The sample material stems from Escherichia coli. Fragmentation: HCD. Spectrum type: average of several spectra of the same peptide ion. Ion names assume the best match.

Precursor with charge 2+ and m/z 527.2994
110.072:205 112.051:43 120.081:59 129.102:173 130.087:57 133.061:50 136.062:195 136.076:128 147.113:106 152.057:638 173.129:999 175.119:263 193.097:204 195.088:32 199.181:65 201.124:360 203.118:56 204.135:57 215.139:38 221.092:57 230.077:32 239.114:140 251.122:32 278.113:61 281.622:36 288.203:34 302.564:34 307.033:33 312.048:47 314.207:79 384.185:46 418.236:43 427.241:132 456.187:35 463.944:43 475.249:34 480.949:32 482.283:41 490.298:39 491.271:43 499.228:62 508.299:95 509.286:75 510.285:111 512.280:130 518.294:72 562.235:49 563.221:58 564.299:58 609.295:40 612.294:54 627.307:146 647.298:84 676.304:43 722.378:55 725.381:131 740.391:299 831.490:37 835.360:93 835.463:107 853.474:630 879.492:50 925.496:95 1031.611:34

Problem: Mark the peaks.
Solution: 384.185 (y3 +NTK-(+21.98)) | 512.280 (y4 +K) | 627.307 (y5 +D) | 740.391 (y6 +I) | 853.474 (y7 +L) | 427.241 (y7^2) | 201.124 (b2 +SI) | 314.207 (b3 +L) | 609.295 (y5-H2O) | 722.378 (y6-H2O) | 835.463 (y7-H2O) | 418.236 (y7-H2O^2) | 173.129 (a2) | 518.294 (prec-H2O^2)

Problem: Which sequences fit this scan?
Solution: SILIDKNTK with a sodium ion in place of a proton (+21.982 Da); the site is not settled [99%]